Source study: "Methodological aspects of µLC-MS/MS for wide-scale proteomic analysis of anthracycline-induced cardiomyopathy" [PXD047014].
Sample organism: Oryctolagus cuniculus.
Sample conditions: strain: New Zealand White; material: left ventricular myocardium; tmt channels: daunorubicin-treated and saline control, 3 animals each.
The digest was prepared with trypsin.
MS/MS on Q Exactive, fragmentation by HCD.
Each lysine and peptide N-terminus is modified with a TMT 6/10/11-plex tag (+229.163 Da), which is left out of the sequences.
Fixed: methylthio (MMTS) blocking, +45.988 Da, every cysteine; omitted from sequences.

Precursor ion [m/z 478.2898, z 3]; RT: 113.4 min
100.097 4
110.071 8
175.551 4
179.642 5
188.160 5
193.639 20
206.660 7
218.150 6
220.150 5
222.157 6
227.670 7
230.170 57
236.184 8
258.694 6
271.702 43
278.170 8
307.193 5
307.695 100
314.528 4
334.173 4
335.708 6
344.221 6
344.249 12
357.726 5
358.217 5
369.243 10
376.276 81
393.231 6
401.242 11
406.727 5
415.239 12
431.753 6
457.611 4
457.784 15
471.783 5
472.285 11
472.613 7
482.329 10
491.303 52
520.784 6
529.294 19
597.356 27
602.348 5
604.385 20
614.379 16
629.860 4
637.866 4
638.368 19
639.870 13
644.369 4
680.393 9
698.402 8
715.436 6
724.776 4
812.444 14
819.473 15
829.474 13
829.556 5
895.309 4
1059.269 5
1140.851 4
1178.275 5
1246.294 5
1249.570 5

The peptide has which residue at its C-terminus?
It is lysine (K).

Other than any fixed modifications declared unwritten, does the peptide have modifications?
No, none.

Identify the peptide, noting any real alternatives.
RIDTNLDK
How sure: 0.99
Could also be: none found

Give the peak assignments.
307.695 -> b3++; 376.276 -> y1; 230.170 -> whole tag; 491.303 -> y2; 597.356 -> b3-NH3; 604.385 -> y3; 193.639 -> b1++; 529.294 -> b7++; 614.379 -> b3; 819.473 -> y5; 812.444 -> b5-NH3; 829.474 -> b5; 415.239 -> b5++; 472.285 -> parent-H2O+++; 482.329 -> b2-NH3; 698.402 -> b4-NH3; 472.613 -> parent-NH3+++; 520.784 -> b7-NH3++; 715.436 -> b4; 406.727 -> b5-NH3++; 358.217 -> b4++; 471.783 -> b6++

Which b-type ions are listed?
b1, b3, b4, b5, b6 and b7.

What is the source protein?
Succinate dehydrogenase [ubiquinone] iron-sulfur subunit, mitochondrial (SDHB, A0A5F9CBI8), residues 116 to 123.

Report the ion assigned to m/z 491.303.
At m/z 491.303: y2, corresponding to the last 2 residues (DK), charge 1+.

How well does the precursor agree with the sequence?
Theoretical m/z = 478.2890, thus error = +1.7 ppm.